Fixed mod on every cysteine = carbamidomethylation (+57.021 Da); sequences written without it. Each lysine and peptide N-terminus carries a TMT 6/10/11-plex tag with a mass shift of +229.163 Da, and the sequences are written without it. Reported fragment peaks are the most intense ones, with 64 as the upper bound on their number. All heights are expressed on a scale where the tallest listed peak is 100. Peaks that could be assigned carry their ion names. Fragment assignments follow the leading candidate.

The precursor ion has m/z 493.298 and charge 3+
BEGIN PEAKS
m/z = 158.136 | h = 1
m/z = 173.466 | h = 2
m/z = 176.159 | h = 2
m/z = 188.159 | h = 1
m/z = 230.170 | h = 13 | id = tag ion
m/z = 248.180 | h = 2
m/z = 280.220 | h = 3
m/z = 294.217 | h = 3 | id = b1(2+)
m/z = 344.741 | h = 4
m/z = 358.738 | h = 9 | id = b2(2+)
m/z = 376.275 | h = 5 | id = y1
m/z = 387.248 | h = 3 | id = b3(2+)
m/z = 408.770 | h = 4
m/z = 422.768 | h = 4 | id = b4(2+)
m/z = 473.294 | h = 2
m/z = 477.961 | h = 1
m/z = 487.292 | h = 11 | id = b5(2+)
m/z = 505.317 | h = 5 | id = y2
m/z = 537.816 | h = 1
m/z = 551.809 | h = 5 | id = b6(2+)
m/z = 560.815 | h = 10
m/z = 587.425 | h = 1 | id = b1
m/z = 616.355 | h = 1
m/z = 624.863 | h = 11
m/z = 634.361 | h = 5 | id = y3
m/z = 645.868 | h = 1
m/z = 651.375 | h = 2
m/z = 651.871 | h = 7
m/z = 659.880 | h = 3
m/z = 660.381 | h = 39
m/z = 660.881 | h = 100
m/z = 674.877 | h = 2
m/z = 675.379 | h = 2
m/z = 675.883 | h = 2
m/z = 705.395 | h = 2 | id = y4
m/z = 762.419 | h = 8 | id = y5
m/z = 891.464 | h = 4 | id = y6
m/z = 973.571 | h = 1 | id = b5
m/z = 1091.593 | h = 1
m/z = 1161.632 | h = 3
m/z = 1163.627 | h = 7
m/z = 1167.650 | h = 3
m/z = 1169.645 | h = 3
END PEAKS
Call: KEGAEEK
Match confidence: high
Mods: only the fixed ones | Matched intensity: 26% | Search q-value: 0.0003 | Organism: Chaetomium thermophilum | Residues whose order the peaks leave open: none

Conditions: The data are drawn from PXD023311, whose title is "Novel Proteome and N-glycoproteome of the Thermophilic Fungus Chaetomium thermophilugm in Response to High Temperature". The sample is from Thermochaetoides thermophila. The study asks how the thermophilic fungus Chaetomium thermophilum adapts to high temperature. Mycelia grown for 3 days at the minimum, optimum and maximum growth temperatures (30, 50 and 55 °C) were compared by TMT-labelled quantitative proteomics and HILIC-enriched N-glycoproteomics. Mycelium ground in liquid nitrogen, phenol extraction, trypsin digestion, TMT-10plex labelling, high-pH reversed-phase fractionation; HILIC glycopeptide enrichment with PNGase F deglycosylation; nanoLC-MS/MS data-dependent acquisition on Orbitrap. Experimental condition: strain: CGMCC 3.17990; material: mycelium; medium: CCM medium; time: 3 days growth; temperature: 30, 50 and 55 °C mixed in one TMT set; fraction: 7. Protease for the digest: trypsin. Setup: Q Exactive Plus, HCD.